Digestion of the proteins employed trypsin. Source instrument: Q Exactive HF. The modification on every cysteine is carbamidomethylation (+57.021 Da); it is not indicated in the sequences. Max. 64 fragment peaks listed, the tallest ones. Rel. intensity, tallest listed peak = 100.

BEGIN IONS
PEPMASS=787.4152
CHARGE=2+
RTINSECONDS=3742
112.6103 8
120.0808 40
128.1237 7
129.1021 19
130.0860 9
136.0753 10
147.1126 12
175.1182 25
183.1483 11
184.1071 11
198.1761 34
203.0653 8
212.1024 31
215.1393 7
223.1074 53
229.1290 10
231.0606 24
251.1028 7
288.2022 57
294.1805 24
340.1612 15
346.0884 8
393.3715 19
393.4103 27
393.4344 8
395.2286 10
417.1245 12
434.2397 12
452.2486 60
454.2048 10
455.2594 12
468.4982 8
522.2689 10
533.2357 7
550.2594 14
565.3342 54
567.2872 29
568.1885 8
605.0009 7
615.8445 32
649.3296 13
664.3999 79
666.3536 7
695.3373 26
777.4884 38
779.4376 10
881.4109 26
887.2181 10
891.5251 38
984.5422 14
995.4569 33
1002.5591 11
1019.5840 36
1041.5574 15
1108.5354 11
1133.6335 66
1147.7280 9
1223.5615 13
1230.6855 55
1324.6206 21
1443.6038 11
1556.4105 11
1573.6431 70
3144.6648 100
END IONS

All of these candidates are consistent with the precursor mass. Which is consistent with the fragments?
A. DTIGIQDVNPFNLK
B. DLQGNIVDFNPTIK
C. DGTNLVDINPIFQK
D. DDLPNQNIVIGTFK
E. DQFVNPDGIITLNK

Which one? D, DDLPNQNIVIGTFK. Totals of matched b and y ions: 1 for A, 1 for B, 1 for C, 13 for D and 1 for E.

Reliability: secure
Fragment matches: y6 (664.40), y10 (1133.63), y4 (452.25), y11 (1230.69), y5 (565.33), immonium F (120.08), y7 (777.49), y8 (891.53), y9 (1019.58), y11++ (615.84), internal-PN (212.10), internal-PNQNI (567.29), b2 (231.06), y2 (294.18), y1-H2O (129.10), internal-PNQ (340.16), internal-QNIV (455.26), y1 (147.11), y4-H2O (434.24), y9-NH3 (1002.56), internal-PN-CO (184.11), internal-PNQN (454.20), y3 (395.23), y1-NH3 (130.09), a2 (203.07), internal-PNQNIV (666.35)
Apparently also in the isolation window: SYTDLNWEYDIR [z=2] - y1 (175.12), b2 (251.10), y2 (288.20), y5 (695.34), y6 (881.41), y7 (995.46), y8 (1108.54), y9 (1223.56), y10 (1324.62)